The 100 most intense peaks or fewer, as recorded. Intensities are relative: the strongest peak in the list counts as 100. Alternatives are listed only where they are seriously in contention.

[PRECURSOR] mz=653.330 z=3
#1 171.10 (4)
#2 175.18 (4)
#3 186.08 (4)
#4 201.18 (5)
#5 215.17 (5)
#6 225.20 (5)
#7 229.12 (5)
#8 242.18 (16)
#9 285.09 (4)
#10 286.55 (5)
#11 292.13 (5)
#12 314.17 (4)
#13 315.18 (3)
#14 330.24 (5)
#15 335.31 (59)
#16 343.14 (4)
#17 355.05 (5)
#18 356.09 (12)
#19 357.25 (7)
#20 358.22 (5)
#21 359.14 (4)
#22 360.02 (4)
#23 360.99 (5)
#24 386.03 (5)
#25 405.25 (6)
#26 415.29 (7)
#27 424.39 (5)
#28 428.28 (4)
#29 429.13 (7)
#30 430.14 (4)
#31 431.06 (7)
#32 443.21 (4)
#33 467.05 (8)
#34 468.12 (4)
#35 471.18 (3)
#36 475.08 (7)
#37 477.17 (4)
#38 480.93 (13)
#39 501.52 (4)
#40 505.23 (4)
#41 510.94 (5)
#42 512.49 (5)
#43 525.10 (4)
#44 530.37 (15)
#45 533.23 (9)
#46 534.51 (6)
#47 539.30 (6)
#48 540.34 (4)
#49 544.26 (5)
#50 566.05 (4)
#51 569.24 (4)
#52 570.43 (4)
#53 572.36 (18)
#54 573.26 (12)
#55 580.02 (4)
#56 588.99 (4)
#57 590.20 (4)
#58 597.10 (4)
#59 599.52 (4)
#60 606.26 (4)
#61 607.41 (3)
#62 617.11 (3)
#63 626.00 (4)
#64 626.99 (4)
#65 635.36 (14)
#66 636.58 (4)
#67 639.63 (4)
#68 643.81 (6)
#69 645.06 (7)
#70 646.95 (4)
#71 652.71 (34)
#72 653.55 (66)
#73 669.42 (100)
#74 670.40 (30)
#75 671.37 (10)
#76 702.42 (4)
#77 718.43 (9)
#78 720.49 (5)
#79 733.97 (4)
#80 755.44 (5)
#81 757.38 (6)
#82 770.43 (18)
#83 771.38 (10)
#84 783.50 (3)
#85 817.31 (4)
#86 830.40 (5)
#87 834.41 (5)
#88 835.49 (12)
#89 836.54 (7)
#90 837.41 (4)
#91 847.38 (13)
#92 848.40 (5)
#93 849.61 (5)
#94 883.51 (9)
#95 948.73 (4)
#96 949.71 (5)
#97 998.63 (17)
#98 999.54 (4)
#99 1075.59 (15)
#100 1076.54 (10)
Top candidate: IQYQGQEIDLTPPWNR (confidence 0.99)
PTMs: none; Formula: C88H132N24O27; Monoisotopic mass: 1956.9694 Da; Cleavages seen: 12 of 15; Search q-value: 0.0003; Species: Ruminiclostridium cellulolyticum; Measured neutral mass: 1956.968 Da; Residues whose order the peaks leave open: I1-Q2, G5-Q6, P13-W14
Matched peaks:
ion	m/z
y1	175.18
b2-NH3	225.20
b2	242.18
y5(2+)	335.31
b3	405.25
b8(2+)	480.93
b4	533.23
y4	572.36
y5	669.42
y5 iso1	670.40
b6	718.43
y6	770.43
y6 iso1	771.38
b7-NH3	830.40
b14(2+)	835.49
b7	847.38
b7 iso1	848.40
y7	883.51
y8	998.63
y8 iso1	999.54
b9	1075.59
b9 iso1	1076.54

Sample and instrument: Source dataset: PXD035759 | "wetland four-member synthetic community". The sample: organism: Ruminiclostridium cellulolyticum + Desulfovibrio vulgaris + Methanospirillum hungatei + Methanosaeta concilii; strain: H10 + Hildenborough + JF-1 + GP6; material: cells (quad-culture cell pellet); medium: modified VM medium with 10 g/L cellulose. For digestion, trypsin was used. Spectra were acquired by HCD fragmentation; the instrument was LTQ Orbitrap Elite. Fragment tolerance: 0.5 m/z.